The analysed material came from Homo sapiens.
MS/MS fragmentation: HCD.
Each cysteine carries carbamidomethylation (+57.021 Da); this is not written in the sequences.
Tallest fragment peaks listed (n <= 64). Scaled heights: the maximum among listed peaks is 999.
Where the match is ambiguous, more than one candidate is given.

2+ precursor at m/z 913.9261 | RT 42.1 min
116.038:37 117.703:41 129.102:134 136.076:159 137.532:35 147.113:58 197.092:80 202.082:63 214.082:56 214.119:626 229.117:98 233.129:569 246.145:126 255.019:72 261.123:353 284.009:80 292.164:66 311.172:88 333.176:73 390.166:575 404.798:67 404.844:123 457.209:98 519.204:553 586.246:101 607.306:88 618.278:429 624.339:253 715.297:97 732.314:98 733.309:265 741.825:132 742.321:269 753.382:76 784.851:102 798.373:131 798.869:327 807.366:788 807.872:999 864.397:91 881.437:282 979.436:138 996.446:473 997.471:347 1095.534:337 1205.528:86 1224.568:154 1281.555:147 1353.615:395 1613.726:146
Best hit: VNPYEEVDQEKYSNL
Certainty: high
Could also be: none found
Mods: none; Matched intensity: 84%; Source protein: Mitochondrial genome maintenance exonuclease 1 (MGME1, Q9BQP7); Residues: 41-55; Species: Homo sapiens; Neutral mass: 1825.838 Da; Stretches of unproven order: K11-Y12, N14-L15
Fragment assignments: y2 +NL at 246.145 | y3 +S at 333.176 | y5 +KY at 624.339 | y6 +E at 753.382 | y7 +Q at 881.437 | y8 +D at 996.446 | y9 +V at 1095.534 | y10 +E at 1224.568 | y11 +E at 1353.615 | y13 +PY at 1613.726 | y13^2 at 807.366 | y14^2 +N at 864.397 | b2 +VN at 214.119 | b3 +P at 311.172 | b6 +YEE at 732.314 | y2-NH3 at 229.117 | y5-NH3 at 607.306 | y8-NH3 at 979.436 | y13-H2O^2 at 798.373 | y13-NH3^2 at 798.869 | b2-NH3 at 197.092 | b4-NH3 at 457.209 | b5-NH3 at 586.246 | b6-NH3 at 715.297 | internal-SN at 202.082 | internal-PY-CO at 233.129 | internal-PY at 261.123 | internal-KY at 292.164 | internal-PYE at 390.166 | internal-PYEE at 519.204 | internal-PYEEV at 618.278 | internal-PYEEVD at 733.309 | imm(Y) at 136.076 | y13^2 isotope at 807.872